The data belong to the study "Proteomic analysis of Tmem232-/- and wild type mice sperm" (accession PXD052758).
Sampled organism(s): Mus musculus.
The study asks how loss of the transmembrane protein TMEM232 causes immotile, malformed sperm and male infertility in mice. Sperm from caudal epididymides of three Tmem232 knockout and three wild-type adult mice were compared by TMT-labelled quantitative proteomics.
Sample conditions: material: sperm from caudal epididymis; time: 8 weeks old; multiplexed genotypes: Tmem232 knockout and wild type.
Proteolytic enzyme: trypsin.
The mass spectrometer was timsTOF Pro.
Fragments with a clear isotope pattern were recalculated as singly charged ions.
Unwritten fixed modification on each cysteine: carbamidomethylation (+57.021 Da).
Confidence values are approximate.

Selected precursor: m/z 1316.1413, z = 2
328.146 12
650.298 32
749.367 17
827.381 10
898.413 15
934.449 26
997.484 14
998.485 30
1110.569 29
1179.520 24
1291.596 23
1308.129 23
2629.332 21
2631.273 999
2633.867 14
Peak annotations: 328.146 (b3), 650.298 (y6), 749.367 (y7), 827.381 (b7), 898.413 (b8), 934.449 (y9), 997.484 (b9), 1110.569 (b10), 1291.596 (y12), 2631.273 (prec)
Best match: TPEIQEEAVLMVLEN(deam)GQVSAEESK [high]
Monoisotopic mass: 2630.2633 Da
Error: +1.8 ppm
Intensity explained: 91%
Protein match: Caldesmon 1 (Cald1, E9QA15)
Measured neutral mass: 2630.268 Da
Order not shown by the fragments: T1-E3, I4-E7, M11-V12, L13-N15, G16-Q17, S19-K24